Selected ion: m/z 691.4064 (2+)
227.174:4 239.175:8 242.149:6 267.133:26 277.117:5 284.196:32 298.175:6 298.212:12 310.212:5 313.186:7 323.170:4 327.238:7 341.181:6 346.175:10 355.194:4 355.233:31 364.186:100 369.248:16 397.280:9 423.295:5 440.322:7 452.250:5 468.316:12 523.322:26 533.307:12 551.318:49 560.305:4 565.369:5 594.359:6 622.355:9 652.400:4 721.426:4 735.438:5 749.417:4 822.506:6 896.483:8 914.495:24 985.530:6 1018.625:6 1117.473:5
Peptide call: VAILAPLSGPVPTF (confidence 99%)
Calculated mass: 1380.8017 Da; Precursor mass error: -2.5 ppm; Share of listed intensity explained: 70%; Cleavages seen: 7 of 13; Termini: one end was not made by the enzyme
Fragment assignments: 267.13 = y2; 364.19 = y3; 560.31 = y5; 914.50 = y9; 985.53 = y10; 284.20 = b3; 397.28 = b4; 468.32 = b5; 565.37 = b6; 822.51 = b9; 1018.63 = b11; 346.18 = y3-H2O; 896.48 = y9-H2O; 440.32 = a5; 227.17 = IL internal; 298.18 = PLS internal; 298.21 = AIL internal; 341.18 = SGPV internal; 355.19 = PLSG internal; 369.25 = AILA internal; 452.25 = PLSGP internal; 551.32 = PLSGPV internal

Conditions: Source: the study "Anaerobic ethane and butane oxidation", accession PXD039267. Two anaerobic bioreactor enrichments seeded with wastewater sludge were fed ethane or butane with nitrate to study nitrate-dependent oxidation of short-chain gaseous alkanes by "Ca. Alkanivorans nitratireducens". Metaproteomics was done on biomass taken in Phase 1 (nitrate reduction to nitrite and dinitrogen) and Phase 2 (nitrite reduction to ammonium and dinitrogen) of batch tests for each reactor. Experimental condition: organism: enrichment culture dominated by Candidatus Alkanivorans nitratireducens; material: enrichment culture cells; treatment: butane and nitrate; time: Phase 1 (nitrate reduction); setting: anaerobic bioreactor. The sample was digested using trypsin. The peptide ions were fragmented by HCD; the mass spectrometer was Q Exactive.